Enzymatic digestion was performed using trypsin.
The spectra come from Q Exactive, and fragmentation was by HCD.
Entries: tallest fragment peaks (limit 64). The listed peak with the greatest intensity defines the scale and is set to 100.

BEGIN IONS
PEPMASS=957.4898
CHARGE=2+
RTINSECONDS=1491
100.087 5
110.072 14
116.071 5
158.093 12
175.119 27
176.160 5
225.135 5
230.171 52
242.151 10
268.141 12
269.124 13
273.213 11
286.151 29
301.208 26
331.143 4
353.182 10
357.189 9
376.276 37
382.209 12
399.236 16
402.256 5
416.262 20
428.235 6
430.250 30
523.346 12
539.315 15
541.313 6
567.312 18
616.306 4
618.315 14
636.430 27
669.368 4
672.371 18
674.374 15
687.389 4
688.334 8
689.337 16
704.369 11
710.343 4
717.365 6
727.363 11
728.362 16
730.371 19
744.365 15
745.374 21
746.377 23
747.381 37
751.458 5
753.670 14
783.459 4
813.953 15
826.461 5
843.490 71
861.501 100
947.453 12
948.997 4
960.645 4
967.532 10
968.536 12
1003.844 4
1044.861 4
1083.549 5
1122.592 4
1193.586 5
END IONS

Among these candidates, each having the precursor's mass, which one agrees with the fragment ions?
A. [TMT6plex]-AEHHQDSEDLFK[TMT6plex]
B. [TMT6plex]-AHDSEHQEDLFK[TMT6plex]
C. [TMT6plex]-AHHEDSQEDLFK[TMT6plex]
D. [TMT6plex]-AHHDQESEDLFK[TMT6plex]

Option A, [TMT6plex]-AEHHQDSEDLFK[TMT6plex]. Looking at matched b and y ions, we get 10 for A, 5 for B, 6 for C and 7 for D.

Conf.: secure
Interpreted peaks:
ion	m/z
immonium H	110.072
tag ion	230.171
a1	273.213
b1	301.208
y1	376.276
a2	402.256
b2	430.250
y2	523.346
a3	539.315
b3	567.312
y3	636.430
b4	704.369
y4	751.458
b6	947.453
y6	967.532
y6+i	968.536
y8-NH3	1193.586